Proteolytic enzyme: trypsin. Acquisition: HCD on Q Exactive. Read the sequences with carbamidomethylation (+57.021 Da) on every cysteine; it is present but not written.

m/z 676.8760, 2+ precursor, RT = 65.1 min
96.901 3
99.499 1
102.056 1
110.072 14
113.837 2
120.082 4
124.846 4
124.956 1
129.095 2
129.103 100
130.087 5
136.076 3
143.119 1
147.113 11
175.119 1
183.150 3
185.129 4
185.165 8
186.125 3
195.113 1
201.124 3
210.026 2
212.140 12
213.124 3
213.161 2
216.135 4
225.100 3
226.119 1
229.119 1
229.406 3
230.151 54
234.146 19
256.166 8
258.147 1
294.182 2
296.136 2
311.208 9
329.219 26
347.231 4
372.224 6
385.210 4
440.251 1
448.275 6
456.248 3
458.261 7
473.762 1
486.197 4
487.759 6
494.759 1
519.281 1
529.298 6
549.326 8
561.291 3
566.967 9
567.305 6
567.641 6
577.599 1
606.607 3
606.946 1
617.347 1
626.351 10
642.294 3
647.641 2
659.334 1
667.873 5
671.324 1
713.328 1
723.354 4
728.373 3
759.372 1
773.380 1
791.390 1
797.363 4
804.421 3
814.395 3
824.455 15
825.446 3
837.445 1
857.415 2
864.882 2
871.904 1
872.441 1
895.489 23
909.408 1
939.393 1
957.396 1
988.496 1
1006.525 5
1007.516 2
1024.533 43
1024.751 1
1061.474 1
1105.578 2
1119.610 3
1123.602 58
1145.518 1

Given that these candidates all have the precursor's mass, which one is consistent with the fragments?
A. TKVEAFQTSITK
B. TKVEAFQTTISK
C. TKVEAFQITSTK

Candidate B. The b and y ion matches total 14 for A, 17 for B and 13 for C.

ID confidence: near certain, 99%
Identified fragments: 147.113 (y1); 234.146 (y2); 347.231 (y3); 448.275 (y4); 549.326 (y5); 824.455 (y7); 895.489 (y8); 1024.533 (y9); 1123.602 (y10); 626.351 (y11++); 230.151 (b2); 329.219 (b3); 458.261 (b4); 529.298 (b5); 804.421 (b7); 1006.525 (b9); 1119.610 (b10); 129.103 (y1-H2O); 130.087 (y1-NH3); 216.135 (y2-H2O); 1007.516 (y9-NH3); 1105.578 (y10-H2O); 617.347 (y11-H2O++); 212.140 (b2-H2O); 213.124 (b2-NH3); 311.208 (b3-H2O); 440.251 (b4-H2O); 659.334 (b6-NH3); 494.759 (b9-H2O++); 667.873 (p-H2O++); 201.124 (internal IS); 229.119 (internal VE); 102.056 (immonium E); 120.082 (immonium F)